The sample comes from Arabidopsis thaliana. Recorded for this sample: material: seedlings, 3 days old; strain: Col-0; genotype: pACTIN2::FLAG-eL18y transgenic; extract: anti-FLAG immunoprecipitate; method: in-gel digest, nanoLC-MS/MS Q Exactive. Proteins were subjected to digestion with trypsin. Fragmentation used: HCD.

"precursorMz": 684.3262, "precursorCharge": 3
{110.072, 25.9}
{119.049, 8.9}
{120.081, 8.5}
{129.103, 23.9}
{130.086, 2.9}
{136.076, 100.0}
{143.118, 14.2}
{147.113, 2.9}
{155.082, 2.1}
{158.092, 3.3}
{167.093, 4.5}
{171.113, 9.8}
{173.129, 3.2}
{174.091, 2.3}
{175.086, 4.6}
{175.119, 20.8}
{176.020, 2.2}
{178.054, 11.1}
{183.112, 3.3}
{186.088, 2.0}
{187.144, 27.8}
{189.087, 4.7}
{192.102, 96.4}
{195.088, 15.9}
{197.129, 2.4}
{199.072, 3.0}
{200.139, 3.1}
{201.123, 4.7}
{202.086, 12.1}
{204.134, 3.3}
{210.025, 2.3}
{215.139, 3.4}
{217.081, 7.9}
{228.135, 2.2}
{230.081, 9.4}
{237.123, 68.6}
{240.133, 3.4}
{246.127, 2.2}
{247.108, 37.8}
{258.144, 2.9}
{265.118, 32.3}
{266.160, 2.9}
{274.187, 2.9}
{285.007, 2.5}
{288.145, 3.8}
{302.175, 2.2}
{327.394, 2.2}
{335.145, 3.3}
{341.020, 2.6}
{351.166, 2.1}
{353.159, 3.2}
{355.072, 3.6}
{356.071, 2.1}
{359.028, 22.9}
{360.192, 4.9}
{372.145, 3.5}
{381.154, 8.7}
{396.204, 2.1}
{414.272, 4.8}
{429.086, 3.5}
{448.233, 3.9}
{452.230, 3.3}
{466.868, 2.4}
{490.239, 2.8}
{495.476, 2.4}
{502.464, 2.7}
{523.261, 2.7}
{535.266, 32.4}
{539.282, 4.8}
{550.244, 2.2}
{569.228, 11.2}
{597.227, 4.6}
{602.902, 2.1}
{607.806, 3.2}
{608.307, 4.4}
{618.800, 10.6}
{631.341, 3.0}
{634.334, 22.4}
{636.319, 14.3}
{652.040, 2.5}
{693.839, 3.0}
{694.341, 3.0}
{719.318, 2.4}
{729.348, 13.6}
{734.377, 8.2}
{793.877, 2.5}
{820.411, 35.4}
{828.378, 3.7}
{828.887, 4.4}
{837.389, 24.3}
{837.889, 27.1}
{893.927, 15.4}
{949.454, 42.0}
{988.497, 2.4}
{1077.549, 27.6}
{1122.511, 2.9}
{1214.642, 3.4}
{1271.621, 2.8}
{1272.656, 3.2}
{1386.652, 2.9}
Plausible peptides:
1. YTISEADGHKEWVSC[Propionamide]VR (75%)
Precursor neutral mass: 2049.957 Da
Peak annotations: 110.072: immonium H, 136.076: immonium Y, 158.092: y1-NH3+, 167.093: internal GH-CO, 173.129: internal IS-CO, 175.119: y1+, 183.112: internal IS-H2O, 187.144: internal TI-CO, 189.087: internal SE-CO, 195.088: internal GH, 197.129: internal TI-H2O, 199.072: internal SE-H2O, 201.123: internal IS, 215.139: internal TI, 217.081: internal SE, 237.123: a2+, 240.133: internal KE-H2O, 247.108: b2-H2O+, 258.144: internal KE, 265.118: b2+, 266.160: internal HK, 274.187: y2+, 360.192: b3-H2O+, 381.154: internal ADGH, 448.233: y3+, 535.266: y4+, 539.282: y8++, 607.806: y9++, 608.307: y9++ iso1, 634.334: y5+, 636.319: y10++, 693.839: y11++, 694.341: y11++ iso1, 729.348: y12++, 793.877: y13++, 820.411: y6+, 828.378: y14-H2O++, 828.887: y14-NH3++, 837.389: y14++, 837.889: y14++ iso1, 893.927: y15++, 949.454: y7+, 1077.549: y8+, 1271.621: y10+, 1386.652: y11+